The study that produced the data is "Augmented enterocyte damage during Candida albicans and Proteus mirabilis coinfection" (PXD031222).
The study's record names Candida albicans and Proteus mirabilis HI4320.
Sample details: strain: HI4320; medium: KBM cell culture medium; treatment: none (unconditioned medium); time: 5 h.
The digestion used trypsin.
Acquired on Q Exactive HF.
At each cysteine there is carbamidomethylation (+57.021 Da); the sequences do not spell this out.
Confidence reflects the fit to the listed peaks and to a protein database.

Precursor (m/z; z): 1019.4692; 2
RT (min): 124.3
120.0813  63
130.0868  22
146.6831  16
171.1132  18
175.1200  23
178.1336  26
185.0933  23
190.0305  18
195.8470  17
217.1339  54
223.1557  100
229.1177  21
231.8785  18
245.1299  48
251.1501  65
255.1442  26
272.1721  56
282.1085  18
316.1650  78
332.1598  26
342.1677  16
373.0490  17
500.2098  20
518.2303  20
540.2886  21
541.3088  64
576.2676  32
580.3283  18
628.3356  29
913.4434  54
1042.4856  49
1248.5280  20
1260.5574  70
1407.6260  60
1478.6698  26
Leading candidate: IDSPFAFSMEGNNSPTAPR, firm
Molecular formula: C88H132N24O30S
Calculated monoisotopic mass: 2036.9262 Da
Error: -1.1 ppm
Intensity explained: 61%
Cleavages seen: 10 of 18
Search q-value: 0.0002
Observed mass: 2036.924 Da
Stretches of unproven order: I1-D2, S3-F5, S8-M9, G11-N13, P15-A17
What each peak is: 120.0813 -> immonium F; 175.1200 -> y1; 185.0933 -> internal-SP; 217.1339 -> internal-PF-CO; 229.1177 -> b2; 245.1299 -> internal-PF; 255.1442 -> y2-NH3; 272.1721 -> y2; 316.1650 -> internal-PFA; 332.1598 -> internal-SPF; 541.3088 -> y5; 628.3356 -> y6; 913.4434 -> y9; 1042.4856 -> y10; 1260.5574 -> y12; 1407.6260 -> y13; 1478.6698 -> y14